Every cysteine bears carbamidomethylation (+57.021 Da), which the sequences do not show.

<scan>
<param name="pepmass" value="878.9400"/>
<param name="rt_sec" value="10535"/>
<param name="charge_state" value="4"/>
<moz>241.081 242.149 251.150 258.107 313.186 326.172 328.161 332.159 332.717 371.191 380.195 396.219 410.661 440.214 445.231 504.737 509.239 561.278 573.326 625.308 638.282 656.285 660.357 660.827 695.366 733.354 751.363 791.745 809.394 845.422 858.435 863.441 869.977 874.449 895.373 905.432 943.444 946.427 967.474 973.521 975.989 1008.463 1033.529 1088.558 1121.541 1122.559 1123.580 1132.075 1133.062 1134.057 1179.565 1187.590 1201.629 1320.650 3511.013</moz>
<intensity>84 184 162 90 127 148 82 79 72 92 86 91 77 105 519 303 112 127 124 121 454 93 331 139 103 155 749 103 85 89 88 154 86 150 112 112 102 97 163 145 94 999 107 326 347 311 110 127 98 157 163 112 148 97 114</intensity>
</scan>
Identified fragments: {"445.231": "y4", "573.326": "y5", "660.357": "y6", "874.449": "y8", "973.521": "y9", "1088.558": "y10", "1201.629": "y11", "975.989": "y17²⁺", "1132.075": "y20²⁺", "251.150": "b2", "380.195": "b3", "509.239": "b4", "638.282": "b5", "751.363": "b6", "440.214": "b7²⁺", "1008.463": "b8", "504.737": "b8²⁺", "1121.541": "b9", "561.278": "b9²⁺", "625.308": "b10²⁺", "1320.650": "b11", "660.827": "b11²⁺", "845.422": "b14²⁺", "967.474": "y17-NH3²⁺", "1123.580": "y20-NH3²⁺", "1187.590": "y21-NH3²⁺", "733.354": "b6-H2O", "242.149": "internal IQ", "258.107": "internal QE", "313.186": "internal LQA", "326.172": "internal PDL", "328.161": "internal QAQ", "371.191": "internal EIQ"}
Rank 1: LHEEEIQELQAQIQEQHVQIDVDVSKPDLT selected as M+1 [55%]; or LHEEEIQELQAQ(deam)IQEQHVQIDVDVSKPDLT [10%]; or LHEEEIQELQAQIQEQ(deam)HVQIDVDVSKPDLT [10%]; or LHEEEIQELQAQIQEQHVQ(deam)IDVDVSKPDLT [10%]
Observed mass: 3511.731 Da (M+1 peak)

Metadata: Organism of origin: Homo sapiens. Fragmented by HCD.